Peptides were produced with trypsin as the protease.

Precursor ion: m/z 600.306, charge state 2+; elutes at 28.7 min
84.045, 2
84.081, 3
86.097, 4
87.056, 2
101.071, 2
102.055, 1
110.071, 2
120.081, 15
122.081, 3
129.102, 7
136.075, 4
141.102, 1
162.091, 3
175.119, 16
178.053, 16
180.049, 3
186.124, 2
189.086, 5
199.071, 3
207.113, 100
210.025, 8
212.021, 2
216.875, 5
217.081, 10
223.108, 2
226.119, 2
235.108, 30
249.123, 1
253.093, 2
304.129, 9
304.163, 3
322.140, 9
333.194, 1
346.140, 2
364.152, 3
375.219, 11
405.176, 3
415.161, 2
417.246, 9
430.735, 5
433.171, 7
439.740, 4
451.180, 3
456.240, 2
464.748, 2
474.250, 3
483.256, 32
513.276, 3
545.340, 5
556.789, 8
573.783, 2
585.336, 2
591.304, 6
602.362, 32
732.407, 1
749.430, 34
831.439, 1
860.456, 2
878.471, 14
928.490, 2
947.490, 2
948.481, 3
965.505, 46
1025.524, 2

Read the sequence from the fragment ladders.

Converting the precursor at m/z 600.306 (2+) to neutral mass gives 1198.597 Da.

y ladder as read from the C-terminus, with water plus a proton (19.018) as the base:
y1 175.119: +156.101 = R
y2 304.163: +129.044 = E
y3 417.246: +113.083 = L/I
y4 545.340: +128.094 = K
y5 602.362: +57.022 = G
y6 749.430: +147.068 = F
y7 878.471: +129.041 = E
y8 965.505: +87.034 = S
The whole peptide (MH+) lies 234.10 above the last y ion, matching a gap (could be A + Y, or F + S, or H + P, in either order)

Here is the b series, read from the N-terminus and starting from a proton (1.007):
b2 235.108: +234.101 = a gap (could be A + Y, or F + S, or H + P, in either order)
b3 322.140: +87.032 = S
b4 451.180: +129.040 = E

Combined: [gap 234.101]SEFGKLER. These steps give only the mass of each gap. L stands for leucine or isoleucine, which have the same mass.

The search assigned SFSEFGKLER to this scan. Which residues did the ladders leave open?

234.101: SF, 234.100 by calculation
The peptide's calculated mass is 1198.598 Da.

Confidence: confident
Explained peaks:
207.113	a2
965.505	y8
749.430	y6
483.256	y8^2+
602.362	y5
235.108	b2
175.119	y1
120.081	imm(F)
878.471	y7
375.219	y6^2+
217.081	internal-SE
322.140	b3
304.129	b3-H2O
417.246	y3
556.789	y9^2+
433.171	b4-H2O
591.304	p-H2O^2+
545.340	y4
189.086	internal-SE-CO
430.735	y7-H2O^2+
439.740	y7^2+
86.097	imm(L/I)
474.250	y8-H2O^2+
304.163	y2
451.180	b4
199.071	internal-SE-H2O
948.481	y8-NH3
364.152	internal-FSE
84.081	imm(K-NH3)
947.490	y8-H2O
186.124	internal-GK
346.140	internal-FSE-H2O
585.336	y5-NH3
860.456	y7-H2O
84.045	imm(E-H2O)
333.194	internal-FGK
732.407	y6-NH3
102.055	imm(E)